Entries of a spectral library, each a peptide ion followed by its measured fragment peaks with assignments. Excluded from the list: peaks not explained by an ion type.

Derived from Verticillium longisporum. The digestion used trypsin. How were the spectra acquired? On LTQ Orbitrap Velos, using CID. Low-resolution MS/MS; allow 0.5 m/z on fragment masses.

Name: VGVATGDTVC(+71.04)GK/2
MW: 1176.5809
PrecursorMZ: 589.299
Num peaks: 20
204.24 46 y2
228.29 36 a3
256.13 46 b3
361.25 268 y3-17
378.29 140 y3
410.20 111 b5-18
467.36 58 b6-18
502.33 112 y10-18(2+)
539.84 41 y11(2+)
560.37 86 y5-18
578.44 54 y5
580.43 999 prec-18(2+)
693.34 77 y6
750.31 390 y7
782.52 99 b9-18
783.46 32 b9-18+i
800.47 69 b9
851.55 349 y8
922.46 316 y9
974.42 29 b10
ID confidence: highly likely